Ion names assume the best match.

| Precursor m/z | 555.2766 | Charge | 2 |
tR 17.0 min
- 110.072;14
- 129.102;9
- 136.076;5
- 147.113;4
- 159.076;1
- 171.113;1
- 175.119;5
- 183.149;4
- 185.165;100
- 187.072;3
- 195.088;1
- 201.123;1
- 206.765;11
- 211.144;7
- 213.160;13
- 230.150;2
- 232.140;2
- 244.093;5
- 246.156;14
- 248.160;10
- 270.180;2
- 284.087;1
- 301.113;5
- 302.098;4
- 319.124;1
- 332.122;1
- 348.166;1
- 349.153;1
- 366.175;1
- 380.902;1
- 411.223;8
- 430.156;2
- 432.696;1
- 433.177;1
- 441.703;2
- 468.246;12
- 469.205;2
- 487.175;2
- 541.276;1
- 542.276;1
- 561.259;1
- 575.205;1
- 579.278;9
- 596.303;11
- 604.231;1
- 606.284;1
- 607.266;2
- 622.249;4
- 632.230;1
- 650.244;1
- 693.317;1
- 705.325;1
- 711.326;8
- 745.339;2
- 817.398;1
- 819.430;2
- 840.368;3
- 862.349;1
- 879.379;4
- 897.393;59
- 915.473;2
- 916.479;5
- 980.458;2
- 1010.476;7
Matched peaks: y1 +K 147.113; y2 +T 248.160; y3 +Y 411.223; y4 +G 468.246; y5 +Q 596.303; y6 +D 711.326; y7 +E 840.368; y8 +G 897.393; y9 +I 1010.476; b2 +VI 213.160; b3 +G 270.180; y1-H2O 129.102; y2-H2O 230.150; y5-NH3 579.278; y6-H2O 693.317; y8-H2O 879.379; a2 185.165; internal-GE-CO 159.076; internal-IG 171.113; internal-GE 187.072; internal-DQ 244.093; internal-GED-H2O 284.087; internal-DQG 301.113; internal-GED 302.098; internal-QGY 349.153; internal-GEDQ 430.156; immonium Y 136.076
Peptide call: VIGEDQGYTK (99%)
Modified residues: none
Chemical formula: C48H76N12O18
Monoisotopic mass: 1108.5401 Da
Error: -1.3 ppm
Explained intensity: 73%
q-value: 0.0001
Species: Pyrococcus furiosus
Stretches of unproven order: none

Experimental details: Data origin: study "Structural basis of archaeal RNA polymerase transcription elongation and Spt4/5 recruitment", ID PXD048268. Organism of origin: Pyrococcus furiosus. Sample details: material: His-tag affinity eluate from cell lysate; genotype: His-tagged rpoD (RNA polymerase subunit D); treatment: pulldown bait: His-tagged RNA polymerase; time: 12 hours growth; medium: half-strength SME with yeast extract, peptone, pyruvate; setting: 95 °C, anaerobic. Proteolysis: trypsin. These spectra were measured on Q Exactive HF.